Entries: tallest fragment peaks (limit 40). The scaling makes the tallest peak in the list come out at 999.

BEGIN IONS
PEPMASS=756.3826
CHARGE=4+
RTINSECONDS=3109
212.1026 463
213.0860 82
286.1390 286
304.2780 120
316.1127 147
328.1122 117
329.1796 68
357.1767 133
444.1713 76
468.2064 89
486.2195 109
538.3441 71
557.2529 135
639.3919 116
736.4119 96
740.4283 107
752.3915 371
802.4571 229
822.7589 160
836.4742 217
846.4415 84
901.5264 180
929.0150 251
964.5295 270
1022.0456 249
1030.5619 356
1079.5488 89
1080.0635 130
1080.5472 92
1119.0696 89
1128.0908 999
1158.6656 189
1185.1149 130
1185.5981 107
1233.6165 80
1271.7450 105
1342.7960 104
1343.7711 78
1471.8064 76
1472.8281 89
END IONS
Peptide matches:
1. GLDAEAPNPDDAGQSIEALKEVYTHLLR | almost certain, 99%
PTMs: none
Chemical formula: C131H208N36O46
Bond coverage: 20 of 27
Source protein: Transportin-3 (TGGT1_264830, S7UFS6)
Protein positions: 603-630
Residues the ladder does not order: G1-D3, G13-Q14, S15-I16, H25-R28
What each peak is: 212.1026 [internal-PN], 213.0860 [internal-PD], 286.1390 [b3], 316.1127 [internal-DAE], 328.1122 [internal-PDD], 329.1796 [a4], 357.1767 [b4], 468.2064 [b5-H2O], 486.2195 [b5], 538.3441 [y4], 557.2529 [b6], 639.3919 [y5], 736.4119 [y12++], 752.3915 [y20+++], 802.4571 [y6], 822.7589 [y22+++], 836.4742 [y14++], 846.4415 [y23+++], 901.5264 [y7], 929.0150 [y16++], 964.5295 [y17++], 1022.0456 [y18++], 1030.5619 [y8], 1079.5488 [y19++], 1119.0696 [y20-H2O++], 1128.0908 [y20++], 1158.6656 [y9], 1185.1149 [y21++], 1233.6165 [y22++], 1271.7450 [y10], 1342.7960 [y11], 1471.8064 [y12]

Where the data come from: Organism(s): Toxoplasma gondii GT1. Sample conditions: material: tachyzoites. Digested with trypsin. The mass spectrometer was Q Exactive.